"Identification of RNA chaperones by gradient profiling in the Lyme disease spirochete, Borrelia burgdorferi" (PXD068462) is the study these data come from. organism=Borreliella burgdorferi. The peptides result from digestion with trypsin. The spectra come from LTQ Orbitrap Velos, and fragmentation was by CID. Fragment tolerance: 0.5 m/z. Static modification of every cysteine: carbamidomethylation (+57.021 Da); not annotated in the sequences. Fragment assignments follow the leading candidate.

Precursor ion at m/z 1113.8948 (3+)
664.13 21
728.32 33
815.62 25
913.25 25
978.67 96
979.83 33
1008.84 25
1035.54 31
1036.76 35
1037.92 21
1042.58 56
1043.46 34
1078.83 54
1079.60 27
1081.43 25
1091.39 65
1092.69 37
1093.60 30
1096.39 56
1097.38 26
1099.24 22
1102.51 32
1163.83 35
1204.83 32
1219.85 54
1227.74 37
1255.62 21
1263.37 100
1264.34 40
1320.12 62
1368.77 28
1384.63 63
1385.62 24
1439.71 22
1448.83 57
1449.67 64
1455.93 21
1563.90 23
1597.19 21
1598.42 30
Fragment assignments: y24^2 = 1263.37 | y18^2 = 978.67 | y10 = 1091.39 | b13 = 1384.63 | y25^2 = 1320.12 | y27^2 = 1448.83 | y29^3 = 1042.58 | y20^2 = 1078.83 | y23^2 = 1227.74 | y22^2 = 1163.83 | y28^3 = 1008.84 | b13 iso1 = 1385.62 | y27-H2O^2 = 1439.71 | b30^2 = 1597.19 | y6 = 664.13
Possible sequences:
  ITTKEEIAQVASISANNDSYIGEKIAEAMDK [probable, 90%]
Molecular formula: C142H235N37O53S
Monoisotopic mass: 3338.6552 Da
Error: +2.2 ppm
Explained intensity: 48%
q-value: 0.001
Species: Borreliella burgdorferi
Residues whose order the peaks leave open: I1-T2, V10-A11, S12-I13, S14-I21, G22-I25, A26-D30